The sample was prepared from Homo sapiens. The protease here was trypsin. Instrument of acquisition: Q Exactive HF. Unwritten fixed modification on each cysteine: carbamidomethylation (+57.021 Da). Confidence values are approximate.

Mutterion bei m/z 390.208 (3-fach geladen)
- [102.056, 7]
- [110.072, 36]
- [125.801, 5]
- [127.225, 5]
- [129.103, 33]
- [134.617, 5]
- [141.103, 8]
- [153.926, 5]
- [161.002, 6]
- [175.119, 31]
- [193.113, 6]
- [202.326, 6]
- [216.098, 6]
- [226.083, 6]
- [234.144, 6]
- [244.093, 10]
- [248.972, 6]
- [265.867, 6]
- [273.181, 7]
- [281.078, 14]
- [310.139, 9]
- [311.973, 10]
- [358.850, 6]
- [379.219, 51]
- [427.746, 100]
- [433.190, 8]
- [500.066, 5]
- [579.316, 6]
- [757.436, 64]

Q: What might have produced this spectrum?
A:
1. NEAPPDNKKR (0.99)

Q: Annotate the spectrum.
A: y(1) = 175.119 | y(4)^2 = 273.181 | y(6) = 757.436 | y(6)^2 = 379.219 | y(7)^2 = 427.746 | b(2) = 244.093 | b(2)-H2O = 226.083 | a(2) = 216.098 | internal-PPD = 310.139 | imm(E) = 102.056

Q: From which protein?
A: Choline transporter-like protein 4 (SLC44A4, Q53GD3), residues 699 to 708.

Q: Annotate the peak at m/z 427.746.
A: m/z 427.746: y(7)^2, the last 7 residues (PPDNKKR), charge 2+.

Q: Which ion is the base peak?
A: The peak at m/z 427.746 belongs to y(7)^2, i.e. the last 7 residues (PPDNKKR), charge 2+.

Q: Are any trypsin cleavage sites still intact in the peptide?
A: The missed-cleavage count is 2, with no cut after K8 and K9.